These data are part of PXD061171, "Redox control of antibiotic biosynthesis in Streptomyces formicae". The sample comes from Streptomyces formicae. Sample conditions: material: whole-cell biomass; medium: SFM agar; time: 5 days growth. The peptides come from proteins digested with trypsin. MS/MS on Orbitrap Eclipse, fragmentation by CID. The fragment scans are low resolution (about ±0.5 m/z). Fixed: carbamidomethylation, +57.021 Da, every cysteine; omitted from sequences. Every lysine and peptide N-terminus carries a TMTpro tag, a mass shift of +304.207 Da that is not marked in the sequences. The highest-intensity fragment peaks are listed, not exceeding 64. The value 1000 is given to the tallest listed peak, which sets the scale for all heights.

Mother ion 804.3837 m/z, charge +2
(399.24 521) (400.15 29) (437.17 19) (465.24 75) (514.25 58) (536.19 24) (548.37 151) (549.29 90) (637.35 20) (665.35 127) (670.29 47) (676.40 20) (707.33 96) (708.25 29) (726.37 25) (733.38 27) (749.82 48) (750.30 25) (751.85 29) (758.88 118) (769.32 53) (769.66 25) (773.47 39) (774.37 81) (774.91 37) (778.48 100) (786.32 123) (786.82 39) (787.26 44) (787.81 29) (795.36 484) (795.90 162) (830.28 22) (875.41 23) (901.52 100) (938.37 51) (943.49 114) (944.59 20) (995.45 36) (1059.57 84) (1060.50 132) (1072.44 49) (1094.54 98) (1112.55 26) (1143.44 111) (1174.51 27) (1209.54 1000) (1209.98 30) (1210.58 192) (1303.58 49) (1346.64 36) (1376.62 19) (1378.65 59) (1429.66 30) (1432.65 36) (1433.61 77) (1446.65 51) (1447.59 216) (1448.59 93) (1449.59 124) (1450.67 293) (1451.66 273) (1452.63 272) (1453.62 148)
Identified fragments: 399.24 is y3; 400.15 is y3 isotope; 437.17 is a1; 465.24 is b1; 514.25 is y4; 536.19 is b2; 637.35 is a3; 665.35 is b3; 670.29 is y6; 778.48 is b4; 795.36 is parent-18^2+; 830.28 is y7; 938.37 is b5; 943.49 is y8; 944.59 is y8 isotope; 995.45 is b6; 1072.44 is y9; 1094.54 is b7; 1143.44 is y10; 1209.54 is b8; 1346.64 is b9; 1433.61 is b10
Likeliest peptide: CAELCGVDHSR [99%]
PTMs: only the fixed ones; Elemental formula: C58[13C]7H107N19[15N]2O22S2; Calculated monoisotopic mass: 1606.7517 Da; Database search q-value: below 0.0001; Neutral mass: 1606.753 Da; Order not fixed by the main ion series: none